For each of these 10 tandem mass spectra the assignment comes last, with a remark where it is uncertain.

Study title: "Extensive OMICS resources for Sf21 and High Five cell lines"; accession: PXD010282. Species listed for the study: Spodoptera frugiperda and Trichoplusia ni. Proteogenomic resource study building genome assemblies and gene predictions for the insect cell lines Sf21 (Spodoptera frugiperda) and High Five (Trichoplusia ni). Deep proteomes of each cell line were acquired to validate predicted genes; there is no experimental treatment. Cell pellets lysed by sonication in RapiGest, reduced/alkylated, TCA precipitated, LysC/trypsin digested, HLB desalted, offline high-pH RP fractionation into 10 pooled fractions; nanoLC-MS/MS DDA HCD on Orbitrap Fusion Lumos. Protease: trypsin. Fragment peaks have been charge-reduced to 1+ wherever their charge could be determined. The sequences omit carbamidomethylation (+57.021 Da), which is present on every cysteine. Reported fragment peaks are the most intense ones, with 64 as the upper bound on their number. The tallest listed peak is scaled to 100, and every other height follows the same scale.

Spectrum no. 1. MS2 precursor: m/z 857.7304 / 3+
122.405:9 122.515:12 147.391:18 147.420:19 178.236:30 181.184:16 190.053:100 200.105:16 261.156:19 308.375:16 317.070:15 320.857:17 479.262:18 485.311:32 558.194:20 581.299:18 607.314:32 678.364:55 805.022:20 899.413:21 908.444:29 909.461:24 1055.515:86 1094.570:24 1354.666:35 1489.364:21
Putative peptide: (+42.01)-M(+15.99)NNSAANSAAQVGEIFTEAGAAFNK
Certainty: 0.90
Error: -0.5 ppm
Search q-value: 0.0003
Assigned peaks:
  261.156 y2+
  479.262 y4+
  678.364 y7+
  908.444 y9+
  1055.515 y10+
  1354.666 y13+
  190.053 b1+
  558.194 b5-H2O+
  200.105 internal AQ

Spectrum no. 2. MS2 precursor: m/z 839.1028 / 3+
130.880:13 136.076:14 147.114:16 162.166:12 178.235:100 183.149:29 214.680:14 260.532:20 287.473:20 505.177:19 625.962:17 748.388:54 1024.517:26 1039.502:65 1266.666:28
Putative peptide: VSNSPEPSLQPIIEYLSDSALQK
Certainty: 0.60
Assigned peaks:
  147.114 y1+
  748.388 y7+
  1266.666 y11+
  136.076 Y immonium

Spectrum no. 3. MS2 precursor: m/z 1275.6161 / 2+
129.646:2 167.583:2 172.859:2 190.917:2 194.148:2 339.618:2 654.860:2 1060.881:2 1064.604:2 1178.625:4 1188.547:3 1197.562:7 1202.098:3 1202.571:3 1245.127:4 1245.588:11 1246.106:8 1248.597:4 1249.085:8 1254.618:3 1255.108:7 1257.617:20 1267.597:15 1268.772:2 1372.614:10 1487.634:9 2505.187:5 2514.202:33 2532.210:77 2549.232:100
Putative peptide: ERDTMGELEVPDDRLYGAQTVR
Certainty: 0.60
Assigned peaks:
  1178.625 y10+
  1372.614 b12+
  1487.634 b13+
  1188.547 b21++
  1202.098 y21-H2O++
  1202.571 y21-NH3++

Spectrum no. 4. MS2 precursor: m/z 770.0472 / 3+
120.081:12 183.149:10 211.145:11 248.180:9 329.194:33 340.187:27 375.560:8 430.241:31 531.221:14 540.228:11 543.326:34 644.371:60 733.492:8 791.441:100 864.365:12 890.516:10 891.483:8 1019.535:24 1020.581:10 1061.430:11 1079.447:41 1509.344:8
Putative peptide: DPNTGFMTNTPLEVFTITPGR
Certainty: 0.90
Error: -0.3 ppm
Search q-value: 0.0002
Assigned peaks:
  329.194 y3+
  430.241 y4+
  543.326 y5+
  644.371 y6+
  791.441 y7+
  890.516 y8+
  864.365 b8+
  1079.447 b10+
  1061.430 b10-H2O+
  183.149 internal PL-CO
  211.145 internal PL
  340.187 internal PLE
  120.081 F immonium

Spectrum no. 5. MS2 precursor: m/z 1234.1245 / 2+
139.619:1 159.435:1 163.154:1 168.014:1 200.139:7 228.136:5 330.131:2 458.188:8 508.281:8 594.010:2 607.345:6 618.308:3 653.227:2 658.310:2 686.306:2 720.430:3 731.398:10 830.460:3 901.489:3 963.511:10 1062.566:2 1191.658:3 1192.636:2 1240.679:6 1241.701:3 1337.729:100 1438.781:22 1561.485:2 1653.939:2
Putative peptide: NIDDVEETLTPPELAVLQDVEK
Certainty: 0.90
Error: -1.3 ppm
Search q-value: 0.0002
Assigned peaks:
  618.308 y5+
  731.398 y6+
  830.460 y7+
  901.489 y8+
  1240.679 y11+
  1337.729 y12+
  1438.781 y13+
  228.136 b2+
  458.188 b4+
  686.306 b6+
  200.139 a2+
  330.131 internal DDV
  607.345 internal PPELAV

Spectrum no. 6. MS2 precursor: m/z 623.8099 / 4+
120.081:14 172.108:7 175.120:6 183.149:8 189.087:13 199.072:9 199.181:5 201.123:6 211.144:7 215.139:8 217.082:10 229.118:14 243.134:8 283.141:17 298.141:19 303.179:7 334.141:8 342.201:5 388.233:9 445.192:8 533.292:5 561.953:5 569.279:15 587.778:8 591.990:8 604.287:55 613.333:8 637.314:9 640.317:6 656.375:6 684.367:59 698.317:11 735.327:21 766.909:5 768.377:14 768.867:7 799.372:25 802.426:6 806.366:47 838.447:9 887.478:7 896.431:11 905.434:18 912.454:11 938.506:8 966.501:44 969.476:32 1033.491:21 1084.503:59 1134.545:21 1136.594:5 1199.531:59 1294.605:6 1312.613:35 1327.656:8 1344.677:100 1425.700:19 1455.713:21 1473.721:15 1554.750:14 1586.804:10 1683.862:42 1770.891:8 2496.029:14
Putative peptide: EGFVSTTSPLEPLTHQQHDAAAR
Certainty: 0.99
Error: +0.5 ppm
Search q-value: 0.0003
Assigned peaks:
  175.120 y1+
  388.233 y4+
  640.317 y6+
  768.377 y7+
  896.431 y8+
  1033.491 y9+
  1134.545 y10+
  1344.677 y12+
  1473.721 y13+
  1586.804 y14+
  1683.862 y15+
  561.953 y15+++
  1770.891 y16+
  334.141 b3+
  1327.656 y12-NH3+
  1455.713 y13-H2O+
  120.081 F immonium

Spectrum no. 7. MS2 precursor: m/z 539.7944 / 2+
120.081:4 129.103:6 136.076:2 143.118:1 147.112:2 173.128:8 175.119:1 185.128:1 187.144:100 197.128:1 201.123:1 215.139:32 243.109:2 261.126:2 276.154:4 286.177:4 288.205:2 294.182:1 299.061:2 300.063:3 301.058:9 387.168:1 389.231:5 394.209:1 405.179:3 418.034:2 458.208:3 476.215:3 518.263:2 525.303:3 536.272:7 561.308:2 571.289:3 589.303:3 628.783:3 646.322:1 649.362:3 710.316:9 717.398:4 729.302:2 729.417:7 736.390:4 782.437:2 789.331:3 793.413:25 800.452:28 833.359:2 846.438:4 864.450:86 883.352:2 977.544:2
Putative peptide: TLAGSIM(+15.99)LKE
Certainty: 0.99
Error: +0.2 ppm
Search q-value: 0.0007
Assigned peaks:
  276.154 y2+
  536.272 y4+
  649.362 y5+
  736.390 y6+
  793.413 y7+
  864.450 y8+
  977.544 y9+
  215.139 b2+
  286.177 b3+
  518.263 y4-H2O+
  729.417 y7-CH4SO+
  800.452 y8-CH4SO+
  846.438 y8-H2O+
  197.128 b2-H2O+
  525.303 b6-H2O+
  187.144 a2+
  173.128 internal SI-CO
  185.128 internal LA
  201.123 internal SI
  261.126 internal IM(+15.99)
  405.179 internal GSIM(+15.99)

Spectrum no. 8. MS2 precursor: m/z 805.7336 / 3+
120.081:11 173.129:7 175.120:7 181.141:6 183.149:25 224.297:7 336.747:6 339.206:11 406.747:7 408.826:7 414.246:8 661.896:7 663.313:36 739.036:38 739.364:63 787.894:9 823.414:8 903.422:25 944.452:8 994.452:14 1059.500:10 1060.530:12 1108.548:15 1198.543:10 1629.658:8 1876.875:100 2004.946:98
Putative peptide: LSPLQACAHSFFDELREPAAR
Certainty: 0.90
Error: -0.5 ppm
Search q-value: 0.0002
Assigned peaks:
  175.120 y1+
  414.246 y4+
  406.747 y7++
  787.894 y13++
  823.414 y14++
  903.422 y15++
  1876.875 y16+
  2004.946 y17+
  1059.500 y18++
  739.036 y19+++
  994.452 y17-NH3++
  173.129 a2+
  339.206 internal PLQ
  120.081 F immonium
  739.364 y19+++ isotope

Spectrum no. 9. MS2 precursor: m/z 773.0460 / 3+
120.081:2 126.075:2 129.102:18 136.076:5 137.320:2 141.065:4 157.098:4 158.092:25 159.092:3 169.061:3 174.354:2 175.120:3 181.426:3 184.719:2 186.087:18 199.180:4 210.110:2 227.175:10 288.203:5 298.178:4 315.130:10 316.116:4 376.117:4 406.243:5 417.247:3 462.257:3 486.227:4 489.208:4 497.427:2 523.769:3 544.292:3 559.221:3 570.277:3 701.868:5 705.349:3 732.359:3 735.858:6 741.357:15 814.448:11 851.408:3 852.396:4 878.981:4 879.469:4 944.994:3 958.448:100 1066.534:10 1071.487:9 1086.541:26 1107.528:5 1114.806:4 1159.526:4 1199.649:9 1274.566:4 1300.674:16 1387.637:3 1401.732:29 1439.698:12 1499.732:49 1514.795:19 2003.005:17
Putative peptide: NAEDMELLTTIKPEGEEEIR
Certainty: 0.99
Error: +0.3 ppm
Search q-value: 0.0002
Assigned peaks:
  175.120 y1+
  288.203 y2+
  417.247 y3+
  732.359 y6+
  958.448 y8+
  1086.541 y9+
  1199.649 y10+
  1300.674 y11+
  1401.732 y12+
  1514.795 y13+
  814.448 y14++
  878.981 y15++
  2003.005 y17+
  1066.534 y18++
  186.087 b2+
  315.130 b3+
  169.061 b2-NH3+
  1439.698 b13-NH3+
  158.092 a2+
  199.180 internal LL-CO
  227.175 internal LL
  316.116 internal AED
  376.117 internal EDM

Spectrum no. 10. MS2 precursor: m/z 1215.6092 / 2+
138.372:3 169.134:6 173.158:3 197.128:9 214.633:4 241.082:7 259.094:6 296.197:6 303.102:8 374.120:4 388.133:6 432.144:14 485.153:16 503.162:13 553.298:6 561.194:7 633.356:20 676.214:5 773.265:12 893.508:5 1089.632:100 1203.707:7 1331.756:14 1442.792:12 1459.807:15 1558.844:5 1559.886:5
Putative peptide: (+42.01)-MEEEDPVVQEIPVFLSQSLAK
Certainty: 0.99
Error: +0.1 ppm
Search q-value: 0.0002
Assigned peaks:
  633.356 y6+
  893.508 y8+
  1089.632 y10+
  1331.756 y12+
  1459.807 y13+
  303.102 b2+
  432.144 b3+
  676.214 b5+
  773.265 b6+
  1442.792 y13-NH3+
  169.134 internal PV-CO
  197.128 internal PV
  241.082 internal EE-H2O
  259.094 internal EE
  296.197 internal PVV
  374.120 internal EED
  388.133 internal EEE
  503.162 internal EEED
  553.298 internal PVVQE